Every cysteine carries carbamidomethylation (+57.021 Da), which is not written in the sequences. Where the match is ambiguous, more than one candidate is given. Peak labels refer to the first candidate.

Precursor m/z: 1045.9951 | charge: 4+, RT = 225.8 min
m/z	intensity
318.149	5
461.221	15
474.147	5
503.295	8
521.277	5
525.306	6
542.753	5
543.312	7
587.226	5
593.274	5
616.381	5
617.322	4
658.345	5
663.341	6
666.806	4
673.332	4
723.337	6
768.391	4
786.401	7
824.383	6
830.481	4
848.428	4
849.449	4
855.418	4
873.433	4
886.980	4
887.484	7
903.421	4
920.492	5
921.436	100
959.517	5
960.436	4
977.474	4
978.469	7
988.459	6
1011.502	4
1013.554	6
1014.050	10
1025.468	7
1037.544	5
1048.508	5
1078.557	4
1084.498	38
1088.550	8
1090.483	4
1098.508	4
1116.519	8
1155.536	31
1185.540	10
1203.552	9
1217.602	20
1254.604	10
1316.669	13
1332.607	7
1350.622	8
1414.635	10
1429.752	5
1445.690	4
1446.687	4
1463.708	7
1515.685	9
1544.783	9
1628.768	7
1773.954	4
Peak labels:
521.277  y4
723.337  y6
824.383  y7
921.436  y8
461.221  y8²⁺
1084.498  y9
542.753  y9²⁺
1155.536  y10
1254.604  y11
1414.635  y12
1515.685  y13
1628.768  y14
543.312  b6
658.345  b7
786.401  b8
873.433  b9
988.459  b10
1116.519  b11
1203.552  b12
1350.622  b13
1463.708  b14
903.421  y8-H2O
525.306  b6-H2O
768.391  b8-H2O
855.418  b9-H2O
1098.508  b11-H2O
1185.540  b12-H2O
1332.607  b13-H2O
1445.690  b14-H2O
1446.687  b14-NH3
474.147  int DDDQ
Assignment: ITAGTVDQSDQSFLDDDQIEAGFVLTCVAYPTSDCTIK - 0.90
Chemical formula: C179H278N44O67S2
Share of listed intensity explained: 64%
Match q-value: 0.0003
Precursor neutral mass: 4179.951 Da
Looks chimeric with: YLASLDLVEEEDVLSQLR (2+), giving y4 503.295, y5 616.381, y8 959.517, y10 1217.602, y11 1316.669, y12 1429.752, y13 1544.783

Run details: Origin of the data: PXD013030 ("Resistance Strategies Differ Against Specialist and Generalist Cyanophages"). The sample: organism: Synechococcus; treatment: cyanophage infection. Digestion of the proteins employed trypsin. The fragmentation method was HCD, and the measurements were made on Q Exactive.